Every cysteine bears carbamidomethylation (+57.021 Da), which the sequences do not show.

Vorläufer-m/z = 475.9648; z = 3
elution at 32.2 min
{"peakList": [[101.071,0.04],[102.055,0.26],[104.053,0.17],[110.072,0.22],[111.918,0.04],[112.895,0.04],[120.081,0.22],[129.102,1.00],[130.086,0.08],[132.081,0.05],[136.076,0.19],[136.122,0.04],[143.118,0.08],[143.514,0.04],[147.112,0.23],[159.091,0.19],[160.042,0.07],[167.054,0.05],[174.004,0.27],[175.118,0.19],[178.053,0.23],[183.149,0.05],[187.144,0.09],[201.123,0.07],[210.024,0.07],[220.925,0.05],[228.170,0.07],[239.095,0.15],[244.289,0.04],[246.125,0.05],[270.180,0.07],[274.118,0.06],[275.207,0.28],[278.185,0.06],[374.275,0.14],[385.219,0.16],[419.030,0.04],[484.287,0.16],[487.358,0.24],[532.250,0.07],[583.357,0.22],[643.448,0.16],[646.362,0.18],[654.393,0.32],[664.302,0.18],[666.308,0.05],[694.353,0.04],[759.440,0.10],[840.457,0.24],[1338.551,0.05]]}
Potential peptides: {"DLRVVAEGVLVKK": "99%"}
Molecular formula: C64H116N18O18; Monoisotopic mass: 1424.8715 Da; Mass error: +0.8 ppm
Peak assignments:
imm(E): 102.055
y1-H2O: 129.102
y1-NH3: 130.086
y1: 147.112
a2: 201.123
int. VVA: 270.180
y2: 275.207
y3: 374.275
b3: 385.219
b4: 484.287
y4: 487.358
b5: 583.357
y6: 643.448
b6: 654.393
b8: 840.457

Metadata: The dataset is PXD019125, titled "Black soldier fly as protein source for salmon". Sample origin: Salmo salar. Peptides were produced with trypsin as the protease. Recorded with HCD fragmentation (instrument: Q Exactive).